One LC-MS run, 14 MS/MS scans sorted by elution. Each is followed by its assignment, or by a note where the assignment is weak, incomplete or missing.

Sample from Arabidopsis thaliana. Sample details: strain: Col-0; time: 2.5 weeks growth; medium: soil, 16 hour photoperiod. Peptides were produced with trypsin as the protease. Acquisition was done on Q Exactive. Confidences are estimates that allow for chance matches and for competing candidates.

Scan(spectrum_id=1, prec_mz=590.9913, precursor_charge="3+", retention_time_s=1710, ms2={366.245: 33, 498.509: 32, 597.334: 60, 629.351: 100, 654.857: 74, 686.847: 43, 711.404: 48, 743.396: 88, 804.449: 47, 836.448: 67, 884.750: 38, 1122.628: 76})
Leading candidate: VSVLDIRPNTKPEM(+15.99)R (very low, 30%)
Labelled peaks:
629.351 y10(2+)
743.396 y12(2+)
654.857 y11-CH4SO(2+)
836.448 y14(2+)
804.449 y14-CH4SO(2+)
686.847 y11(2+)

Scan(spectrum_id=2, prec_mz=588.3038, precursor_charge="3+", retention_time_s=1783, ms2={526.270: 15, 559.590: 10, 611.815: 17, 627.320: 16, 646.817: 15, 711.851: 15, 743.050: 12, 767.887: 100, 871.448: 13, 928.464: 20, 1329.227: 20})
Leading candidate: DILEAHK(+27.99)GPFTGQGHK (very low, 35%)
Labelled peaks:
767.887 y14(2+)
928.464 y9
627.320 y6
711.851 b13(2+)
526.270 y5
646.817 y12(2+)
871.448 y8

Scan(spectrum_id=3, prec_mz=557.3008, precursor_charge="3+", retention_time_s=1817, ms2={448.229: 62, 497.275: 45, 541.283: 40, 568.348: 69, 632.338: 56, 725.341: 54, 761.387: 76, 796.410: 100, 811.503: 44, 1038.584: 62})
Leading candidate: VKPSSPAELEALM(+15.99)GPK (very low, 35%)
Labelled peaks:
796.410 b8
761.387 y7
568.348 y6-CH4SO
448.229 y4
632.338 y6

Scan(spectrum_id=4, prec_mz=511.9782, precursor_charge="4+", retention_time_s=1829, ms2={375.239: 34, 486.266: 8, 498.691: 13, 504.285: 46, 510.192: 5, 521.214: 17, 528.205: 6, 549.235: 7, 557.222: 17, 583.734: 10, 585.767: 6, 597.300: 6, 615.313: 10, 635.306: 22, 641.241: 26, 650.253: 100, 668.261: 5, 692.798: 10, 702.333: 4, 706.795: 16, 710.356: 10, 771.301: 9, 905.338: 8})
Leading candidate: ADAHDFDSHTSDLEEISR (fairly high, 90%)
PTMs: none
Calculated mass: 2043.8770 Da
Cleavages seen: 6 of 17
Labelled peaks:
650.253 b12(2+)
504.285 y4
375.239 y3
641.241 b12-H2O(2+)
706.795 b13(2+)
498.691 b9(2+)
583.734 b11-H2O(2+)
615.313 y5-H2O
771.301 b14(2+)
486.266 y4-H2O
510.192 b5

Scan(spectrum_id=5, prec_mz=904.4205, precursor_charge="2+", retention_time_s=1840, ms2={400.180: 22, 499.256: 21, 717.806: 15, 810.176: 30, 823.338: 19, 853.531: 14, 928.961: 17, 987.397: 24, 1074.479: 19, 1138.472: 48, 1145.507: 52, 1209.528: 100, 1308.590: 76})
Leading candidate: LGNDVVASEVSM(+15.99)QDGNR picked at isotope +1 (fairly high, 90%)
PTMs: oxidation on M12
Calculated mass: 1805.8214 Da
Cleavages seen: 5 of 16
Labelled peaks:
1209.528 y11
1308.590 y12
1138.472 y10
400.180 b4
499.256 b5
823.338 y7
1074.479 y10-CH4SO

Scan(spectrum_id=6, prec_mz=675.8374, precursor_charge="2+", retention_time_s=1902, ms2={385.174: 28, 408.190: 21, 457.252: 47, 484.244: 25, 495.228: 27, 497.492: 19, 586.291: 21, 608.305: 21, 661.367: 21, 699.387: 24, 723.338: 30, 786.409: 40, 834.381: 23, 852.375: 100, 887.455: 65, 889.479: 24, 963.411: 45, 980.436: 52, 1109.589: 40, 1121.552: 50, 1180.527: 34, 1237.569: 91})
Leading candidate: IGSLQEDLSSC(+71.04)K (medium, 75%)
Labelled peaks:
852.375 y7
1237.569 y11
980.436 y8
963.411 y8-NH3
723.338 y6
408.190 y3
608.305 y5

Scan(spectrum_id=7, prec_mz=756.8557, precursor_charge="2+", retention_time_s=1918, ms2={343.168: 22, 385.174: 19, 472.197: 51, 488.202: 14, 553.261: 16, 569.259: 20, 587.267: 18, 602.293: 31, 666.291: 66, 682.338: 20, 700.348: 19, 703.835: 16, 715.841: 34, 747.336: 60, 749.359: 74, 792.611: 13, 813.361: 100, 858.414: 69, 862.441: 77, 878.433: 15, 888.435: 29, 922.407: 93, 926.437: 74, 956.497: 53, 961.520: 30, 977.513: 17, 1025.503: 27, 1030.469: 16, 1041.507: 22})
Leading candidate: SP(+15.99)TGEVIFGGETM(+15.99)R (very low, 35%)
Labelled peaks:
813.361 y7
862.441 y8-CH4SO
926.437 y8
749.359 y7-CH4SO
666.291 y6
602.293 y6-CH4SO
1025.503 y9
569.259 b6-H2O
682.338 b7-H2O
700.348 b7
587.267 b6
488.202 b5

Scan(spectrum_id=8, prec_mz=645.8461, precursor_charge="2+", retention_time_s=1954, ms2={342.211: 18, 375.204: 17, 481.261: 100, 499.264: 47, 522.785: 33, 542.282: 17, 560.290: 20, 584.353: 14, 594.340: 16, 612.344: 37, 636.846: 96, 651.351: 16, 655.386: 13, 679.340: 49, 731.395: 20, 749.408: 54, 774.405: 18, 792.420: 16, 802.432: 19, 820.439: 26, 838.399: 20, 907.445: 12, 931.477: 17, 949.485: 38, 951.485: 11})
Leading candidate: DLLEAHIPP(+15.99)GGR (very low, 35%)
Labelled peaks:
636.846 precursor-H2O(2+)
749.408 y7
679.340 b6
499.264 y5
949.485 y9
612.344 y6
522.785 y10-H2O(2+)
820.439 y8
774.405 b7-H2O
375.204 y7(2+)
931.477 y9-H2O
542.282 b5
792.420 b7

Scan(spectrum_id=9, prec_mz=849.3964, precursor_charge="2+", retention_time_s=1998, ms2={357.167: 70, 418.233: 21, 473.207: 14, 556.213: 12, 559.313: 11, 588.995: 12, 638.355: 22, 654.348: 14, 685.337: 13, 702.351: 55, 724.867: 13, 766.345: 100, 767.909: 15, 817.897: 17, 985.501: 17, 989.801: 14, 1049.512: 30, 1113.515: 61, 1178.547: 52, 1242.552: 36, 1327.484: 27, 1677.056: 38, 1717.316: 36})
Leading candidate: IDQVESLM(+15.99)PLMDM(+31.99)K (very low, 20%); else IDQVESLM(+15.99)PLM(+31.99)DMK (very low, 15%)
The doubt is over which residue is modified.
Labelled peaks under the best match:
766.345 y6
1113.515 y9
1178.547 y10-CH4SO
1242.552 y10
556.213 y4

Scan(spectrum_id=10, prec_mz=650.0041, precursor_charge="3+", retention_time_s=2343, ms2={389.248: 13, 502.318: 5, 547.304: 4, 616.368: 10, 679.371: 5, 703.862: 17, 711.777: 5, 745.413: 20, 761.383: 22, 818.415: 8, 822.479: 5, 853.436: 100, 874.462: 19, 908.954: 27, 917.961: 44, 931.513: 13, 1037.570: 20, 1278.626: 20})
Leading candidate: IEALDKEW(+31.99)SVENILEK (fairly high, 90%)
PTMs: dioxidation on W8
Calculated mass: 1946.9837 Da
Cleavages seen: 8 of 15
From protein: Protein TIC 214 (TIC214, P56785)
Labelled peaks:
853.436 y14(2+)
917.961 y15(2+)
908.954 y15-H2O(2+)
761.383 y12(2+)
1278.626 y10
745.413 y6
703.862 y11(2+)
931.513 y8
616.368 y5

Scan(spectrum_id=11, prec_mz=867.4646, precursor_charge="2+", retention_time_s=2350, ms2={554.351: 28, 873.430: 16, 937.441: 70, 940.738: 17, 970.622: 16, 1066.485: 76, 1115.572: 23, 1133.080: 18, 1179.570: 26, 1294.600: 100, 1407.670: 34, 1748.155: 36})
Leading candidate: LLVLDIEGNNM(+15.99)ALSSK picked at isotope +1 (fairly high, 90%)
PTMs: oxidation on M11
Calculated mass: 1731.9077 Da
Cleavages seen: 5 of 15
Labelled peaks:
1294.600 y12
1066.485 y10
937.441 y9
1407.670 y13
554.351 b5
1179.570 y11
1115.572 y11-CH4SO

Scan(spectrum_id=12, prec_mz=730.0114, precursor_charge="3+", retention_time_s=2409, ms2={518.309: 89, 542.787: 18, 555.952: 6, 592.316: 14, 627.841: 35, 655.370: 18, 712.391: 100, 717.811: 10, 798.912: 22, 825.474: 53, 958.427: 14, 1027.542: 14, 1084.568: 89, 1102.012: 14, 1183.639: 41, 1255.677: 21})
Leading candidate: AGSM(+15.99)DNGDGIAVGW(+15.99)LGHPVFR (low, 40%)
Labelled peaks:
712.391 y6
1084.568 y9
518.309 y4
825.474 y7
1183.639 y10
627.841 y11(2+)
798.912 y15(2+)
655.370 y5
542.787 y9(2+)
1027.542 y8
592.316 y10(2+)

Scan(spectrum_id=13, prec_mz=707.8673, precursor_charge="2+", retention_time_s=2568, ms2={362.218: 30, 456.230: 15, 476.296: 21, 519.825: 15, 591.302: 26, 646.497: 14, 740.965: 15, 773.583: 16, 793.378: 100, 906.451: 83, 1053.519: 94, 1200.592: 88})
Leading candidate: TLFFLSDDSTLR (fairly high, 90%)
PTMs: none
Calculated mass: 1413.7140 Da
Cleavages seen: 5 of 11
Labelled peaks:
793.378 y7
1053.519 y9
1200.592 y10
906.451 y8
591.302 y5

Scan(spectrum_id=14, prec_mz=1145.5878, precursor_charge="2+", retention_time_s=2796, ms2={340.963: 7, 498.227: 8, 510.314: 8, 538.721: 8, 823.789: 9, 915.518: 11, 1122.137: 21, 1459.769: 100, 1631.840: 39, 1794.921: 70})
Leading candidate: LDPAVYGDPTSLITW(+15.99)EIVER (very low, 30%); else LDPAVYGDP(+15.99)TSLITWEIVER (very low, 10%)
The doubt is over which residue is modified.
Labelled peaks under the best match:
1459.769 y12
1794.921 y15
1631.840 y14